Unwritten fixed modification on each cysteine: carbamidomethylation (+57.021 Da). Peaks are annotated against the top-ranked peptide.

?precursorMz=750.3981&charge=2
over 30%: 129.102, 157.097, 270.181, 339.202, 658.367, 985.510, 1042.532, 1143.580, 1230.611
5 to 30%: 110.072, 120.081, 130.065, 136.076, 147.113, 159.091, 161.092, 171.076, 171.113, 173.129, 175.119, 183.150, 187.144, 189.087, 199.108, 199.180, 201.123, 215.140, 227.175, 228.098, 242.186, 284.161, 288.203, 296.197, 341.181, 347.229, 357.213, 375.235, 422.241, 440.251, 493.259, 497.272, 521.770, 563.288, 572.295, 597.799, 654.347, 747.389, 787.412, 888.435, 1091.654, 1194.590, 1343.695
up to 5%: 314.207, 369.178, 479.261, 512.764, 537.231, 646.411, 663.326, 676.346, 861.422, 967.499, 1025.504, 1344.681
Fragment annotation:
a1 129.102
b1 157.097
immonium W 159.091
int(ST-CO) 161.092
int(ST-H2O) 171.076
int(PT-CO) 171.113
int(LS-CO) 173.129
y1 175.119
int(ST) 189.087
int(PT) 199.108
int(LS) 201.123
a2 242.186
b2 270.181
y2 288.203
b3-H2O 339.202
b3 357.213
y3 375.235
b4-H2O 440.251
y8^2+ 493.259
b5-H2O 497.272
y9-H2O^2+ 512.764
y9^2+ 521.770
y10-H2O^2+ 563.288
y10^2+ 572.295
y5 658.367
y6 787.412
y8-H2O 967.499
y8 985.510
y9-NH3 1025.504
y9 1042.532
y10 1143.580
y11 1230.611
y12 1343.695
Call: [Carbamyl]-LLSTGPTEPWSIR (99%)
Precursor mass error: +2.4 ppm | Share of listed intensity explained: 78% | Bond coverage: 10 of 12 | From protein: Bromodomain-containing protein 8 (BRD8, Q9H0E9) | Position in protein: 10-22 | Organism: Homo sapiens | Neutral mass: 1498.782 Da

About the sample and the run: Organism(s): Homo sapiens. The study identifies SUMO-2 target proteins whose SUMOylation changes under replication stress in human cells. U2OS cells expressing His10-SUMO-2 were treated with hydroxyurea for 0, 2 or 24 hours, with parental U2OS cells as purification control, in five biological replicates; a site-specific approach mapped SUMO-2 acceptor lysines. Sample conditions: strain: U2OS; treatment: hydroxyurea; time: 24 h; extract: His10-SUMO-2 conjugate purification (denaturing). Protease for the digest: trypsin. Fragmentation used: HCD.